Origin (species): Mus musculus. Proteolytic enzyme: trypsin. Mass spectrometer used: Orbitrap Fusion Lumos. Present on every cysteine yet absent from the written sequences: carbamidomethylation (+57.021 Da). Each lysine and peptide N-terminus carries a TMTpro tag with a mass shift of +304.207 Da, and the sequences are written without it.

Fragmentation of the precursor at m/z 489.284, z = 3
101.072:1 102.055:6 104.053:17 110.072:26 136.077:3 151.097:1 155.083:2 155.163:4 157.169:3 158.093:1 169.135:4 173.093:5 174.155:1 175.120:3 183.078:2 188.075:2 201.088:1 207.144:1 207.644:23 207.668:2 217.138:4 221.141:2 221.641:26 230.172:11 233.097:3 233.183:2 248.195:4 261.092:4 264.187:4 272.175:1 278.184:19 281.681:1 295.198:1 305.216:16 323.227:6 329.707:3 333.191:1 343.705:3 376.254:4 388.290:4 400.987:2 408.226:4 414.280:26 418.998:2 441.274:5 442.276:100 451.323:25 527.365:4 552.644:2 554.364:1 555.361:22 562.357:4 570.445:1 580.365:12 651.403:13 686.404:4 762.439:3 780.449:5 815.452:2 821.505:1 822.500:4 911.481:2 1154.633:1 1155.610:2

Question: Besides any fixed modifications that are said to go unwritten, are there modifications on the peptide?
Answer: No.

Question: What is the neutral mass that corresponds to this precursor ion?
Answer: 1464.830 Da, found by subtracting 1.00728 from the m/z and multiplying the difference by 3.

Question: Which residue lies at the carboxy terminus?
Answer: Lysine [K].

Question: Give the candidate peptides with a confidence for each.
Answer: HLMEAEK, firm

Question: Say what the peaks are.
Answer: 102.055 is imm E | 104.053 is imm M | 110.072 is imm H | 173.093 is int(EA-CO) | 183.078 is int(EA-H2O) | 201.088 is int(EA) | 221.641 is b1++ | 233.097 is int(ME-CO) | 261.092 is int(ME) | 278.184 is b2++ | 281.681 is y2-H2O++ | 305.216 is whole tag | 343.705 is b3++ | 408.226 is b4++ | 414.280 is a1+ | 442.276 is b1+ | 451.323 is y1+ | 527.365 is a2+ | 555.361 is b2+ | 562.357 is y2-H2O+ | 580.365 is y2+ | 651.403 is y3+ | 686.404 is b3+ | 762.439 is y4-H2O+ | 780.449 is y4+ | 815.452 is b4+ | 911.481 is y5+